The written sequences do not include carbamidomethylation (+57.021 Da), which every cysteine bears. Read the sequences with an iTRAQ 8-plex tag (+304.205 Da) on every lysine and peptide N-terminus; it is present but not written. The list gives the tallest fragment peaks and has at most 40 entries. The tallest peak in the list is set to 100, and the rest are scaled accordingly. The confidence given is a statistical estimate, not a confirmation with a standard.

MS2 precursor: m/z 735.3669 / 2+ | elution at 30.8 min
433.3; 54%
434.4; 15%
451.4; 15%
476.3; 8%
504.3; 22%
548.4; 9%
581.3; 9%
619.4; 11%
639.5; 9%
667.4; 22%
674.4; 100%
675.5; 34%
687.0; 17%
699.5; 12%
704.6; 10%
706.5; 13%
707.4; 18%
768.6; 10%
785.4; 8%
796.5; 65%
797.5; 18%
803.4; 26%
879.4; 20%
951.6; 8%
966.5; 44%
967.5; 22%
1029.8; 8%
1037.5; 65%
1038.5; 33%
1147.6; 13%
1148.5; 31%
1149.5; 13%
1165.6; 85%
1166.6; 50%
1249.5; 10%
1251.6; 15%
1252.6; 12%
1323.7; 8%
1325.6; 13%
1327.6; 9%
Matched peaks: 433.3 is b1, 434.4 is b1 isotope, 476.3 is a2, 504.3 is b2, 639.5 is a3, 667.4 is b3, 674.4 is y5, 675.5 is y5 isotope, 785.4 is y6-H2O, 796.5 is b4, 797.5 is b4 isotope, 803.4 is y6, 966.5 is y7, 967.5 is y7 isotope, 1037.5 is y8, 1038.5 is y8 isotope, 1148.5 is b7-H2O, 1149.5 is b7-H2O isotope
Rank 1: QAYEPCLER
How sure: secure, 99%
Chemical formula: C56[13C]7H100N17[15N]O20S; Calculated monoisotopic mass: 1468.7287 Da; Bond coverage: 4 of 8; Precursor neutral mass: 1468.719 Da

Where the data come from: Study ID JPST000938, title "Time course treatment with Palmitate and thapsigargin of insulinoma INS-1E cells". Sample species: Rattus rattus. Conditions of this sample: material: INS-1E insulinoma cells; strain: INS-1E. The protease here was trypsin. For these measurements the instrument was LTQ Orbitrap Velos and fragmentation was done by CID. Low-resolution MS/MS; allow 0.5 m/z on fragment masses.